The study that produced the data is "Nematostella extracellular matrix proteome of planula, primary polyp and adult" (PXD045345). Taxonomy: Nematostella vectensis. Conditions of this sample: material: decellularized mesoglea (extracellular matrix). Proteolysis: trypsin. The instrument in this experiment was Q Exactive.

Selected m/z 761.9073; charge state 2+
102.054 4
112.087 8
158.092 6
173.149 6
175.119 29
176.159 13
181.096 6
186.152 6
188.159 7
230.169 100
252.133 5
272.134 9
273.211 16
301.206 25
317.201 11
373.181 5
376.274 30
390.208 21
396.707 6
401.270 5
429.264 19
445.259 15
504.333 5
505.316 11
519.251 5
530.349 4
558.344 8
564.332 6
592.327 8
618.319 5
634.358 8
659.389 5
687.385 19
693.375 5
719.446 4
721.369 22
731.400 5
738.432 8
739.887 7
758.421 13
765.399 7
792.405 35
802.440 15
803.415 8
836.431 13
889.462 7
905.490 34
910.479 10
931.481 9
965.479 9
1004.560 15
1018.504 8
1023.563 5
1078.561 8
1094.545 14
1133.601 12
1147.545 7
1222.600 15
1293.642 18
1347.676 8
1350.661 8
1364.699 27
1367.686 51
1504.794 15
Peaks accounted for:
230.169: intact tag
792.405: b5
905.490: b6
175.119: y1
301.206: b1
721.369: b4
390.208: y3
429.264: b2
273.211: a1
1222.600: y10
802.440: y7
1004.560: b7
1094.545: y9
1133.601: b8
931.481: y8
272.134: y2-NH3
112.087: R-NH3 immonium
592.327: b3
564.332: a3
158.092: y1-NH3
731.400: y6
373.181: y3-NH3
519.251: y4
618.319: y5
401.270: a2
693.375: a4
102.054: E immonium
Candidate peptides: {"[+229.1629]-AQYEALVETNR": 0.99}
Monoisotopic mass: 1521.7990 Da
Matched intensity: 53%
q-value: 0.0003
Order not fixed by the main ion series: T9-N10